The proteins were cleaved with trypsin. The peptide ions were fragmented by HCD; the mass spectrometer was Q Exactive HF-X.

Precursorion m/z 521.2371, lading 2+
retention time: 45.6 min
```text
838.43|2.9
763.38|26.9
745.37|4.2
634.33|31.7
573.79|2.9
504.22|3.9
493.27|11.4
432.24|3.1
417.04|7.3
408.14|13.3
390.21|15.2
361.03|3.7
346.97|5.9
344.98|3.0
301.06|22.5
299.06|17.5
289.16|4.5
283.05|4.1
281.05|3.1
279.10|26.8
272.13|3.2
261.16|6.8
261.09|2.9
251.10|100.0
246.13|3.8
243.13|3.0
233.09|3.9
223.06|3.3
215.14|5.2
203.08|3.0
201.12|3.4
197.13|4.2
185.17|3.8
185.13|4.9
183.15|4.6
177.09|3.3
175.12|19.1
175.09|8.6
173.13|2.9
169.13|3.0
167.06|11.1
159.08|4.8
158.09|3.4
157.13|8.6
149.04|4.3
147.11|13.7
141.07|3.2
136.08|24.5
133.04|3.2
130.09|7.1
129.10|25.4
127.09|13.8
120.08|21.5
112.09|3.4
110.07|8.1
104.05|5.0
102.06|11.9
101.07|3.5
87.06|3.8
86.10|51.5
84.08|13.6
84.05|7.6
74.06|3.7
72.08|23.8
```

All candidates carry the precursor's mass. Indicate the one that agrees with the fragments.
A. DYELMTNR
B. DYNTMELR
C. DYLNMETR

A - DYELMTNR.

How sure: 0.95
Labelled peaks: 74.06: T immonium, 84.05: E-H2O immonium, 86.10: L/I immonium, 87.06: N immonium, 102.06: E immonium, 104.05: M immonium, 112.09: R-NH3 immonium, 136.08: Y immonium, 158.09: y(1)-NH3, 175.12: y(1), 215.14: internal EL-CO, 243.13: internal EL, 251.10: a(2), 261.09: b(2)-H2O, 272.13: y(2)-NH3, 279.10: b(2), 289.16: y(2), 390.21: y(3), 408.14: b(3), 504.22: y(4)-NH3, 634.33: y(5), 745.37: y(6)-H2O, 763.38: y(6)